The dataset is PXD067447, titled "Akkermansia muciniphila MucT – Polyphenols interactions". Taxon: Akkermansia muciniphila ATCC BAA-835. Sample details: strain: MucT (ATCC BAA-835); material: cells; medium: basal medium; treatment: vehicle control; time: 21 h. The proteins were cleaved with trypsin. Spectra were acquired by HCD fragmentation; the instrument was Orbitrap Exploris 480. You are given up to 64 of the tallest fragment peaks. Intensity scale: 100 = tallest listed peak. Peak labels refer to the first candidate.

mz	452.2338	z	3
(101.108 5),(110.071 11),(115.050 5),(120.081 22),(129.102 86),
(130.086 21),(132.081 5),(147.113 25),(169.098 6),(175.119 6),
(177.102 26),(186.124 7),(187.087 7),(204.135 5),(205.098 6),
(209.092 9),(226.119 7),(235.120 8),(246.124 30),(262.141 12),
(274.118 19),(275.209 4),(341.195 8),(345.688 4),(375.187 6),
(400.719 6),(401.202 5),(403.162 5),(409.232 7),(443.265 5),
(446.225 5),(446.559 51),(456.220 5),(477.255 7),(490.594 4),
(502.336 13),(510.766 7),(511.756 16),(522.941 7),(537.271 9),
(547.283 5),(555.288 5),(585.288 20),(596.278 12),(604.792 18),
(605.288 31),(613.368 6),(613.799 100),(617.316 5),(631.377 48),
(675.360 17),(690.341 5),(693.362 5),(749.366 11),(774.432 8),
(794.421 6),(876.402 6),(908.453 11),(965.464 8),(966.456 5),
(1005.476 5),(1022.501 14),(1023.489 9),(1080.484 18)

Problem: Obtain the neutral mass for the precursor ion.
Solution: 1353.680 Da [(m/z − 1.00728) × 3].

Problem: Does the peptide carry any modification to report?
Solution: No modification to report.

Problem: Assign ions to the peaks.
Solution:
613.799  y10^2
129.102  y1-H2O
446.559  p-NH3^3
605.288  y10-NH3^2
177.102  internal GF-CO
147.113  y1
120.081  F immonium
130.086  y1-NH3
585.288  y9^2
604.792  b10^2
675.360  y5-H2O
511.756  y8^2
1022.501  y8
596.278  b10-NH3^2
262.141  y2
908.453  y7
537.271  y4
187.087  y3-NH3^2
186.124  b2
400.719  b7-H2O^2
205.098  internal GF
169.098  b2-NH3
794.421  y6
1005.476  y8-NH3
101.108  a1
693.362  y5
401.202  b7-NH3^2
547.283  b9^2
446.225  p-H2O^3

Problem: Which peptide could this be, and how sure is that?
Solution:
- KGFNNTRFQDK | high, 99%
Apparently also in the isolation window: NKPHVNVGTIGHVDHGK, 4+, precursor 452.99. Ions: y2 204.135, y3 341.195, y4 456.220, b4 477.255, y5 555.288, y7 749.366